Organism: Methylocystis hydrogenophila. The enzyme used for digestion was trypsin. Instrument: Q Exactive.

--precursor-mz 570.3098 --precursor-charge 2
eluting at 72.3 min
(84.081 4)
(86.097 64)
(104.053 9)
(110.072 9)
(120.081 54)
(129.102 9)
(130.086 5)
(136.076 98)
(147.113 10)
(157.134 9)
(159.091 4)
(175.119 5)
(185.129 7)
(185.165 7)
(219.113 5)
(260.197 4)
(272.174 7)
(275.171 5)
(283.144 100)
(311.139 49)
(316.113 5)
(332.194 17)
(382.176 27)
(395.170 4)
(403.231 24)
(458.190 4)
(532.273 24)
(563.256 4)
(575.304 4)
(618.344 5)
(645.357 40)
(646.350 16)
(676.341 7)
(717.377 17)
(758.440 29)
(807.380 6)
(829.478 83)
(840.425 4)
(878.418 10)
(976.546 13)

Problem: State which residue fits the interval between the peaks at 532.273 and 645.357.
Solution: Gap 113.084: leucine or isoleucine (L/I), residue mass 113.084.

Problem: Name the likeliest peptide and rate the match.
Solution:
1. YFALLEAGGAK (prob. 0.99)

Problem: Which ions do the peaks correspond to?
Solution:
84.081,K-NH3 immonium
86.097,L/I immonium
120.081,F immonium
129.102,y1-H2O
130.086,y1-NH3
136.076,Y immonium
147.113,y1
157.134,int AL-CO
185.129,int AL
219.113,int FA
275.171,y3
283.144,a2
311.139,b2
332.194,y4
382.176,b3
403.231,y5
532.273,y6
645.357,y7
758.440,y8
829.478,y9
976.546,y10

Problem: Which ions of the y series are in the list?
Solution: y1, y3, y4, y5, y6, y7, y8, y9 and y10.

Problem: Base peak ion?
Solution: That peak, m/z 283.144, is a2: the first 2 residues (YF), charge 1+, minus CO.

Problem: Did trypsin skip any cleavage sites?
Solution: The peptide contains none.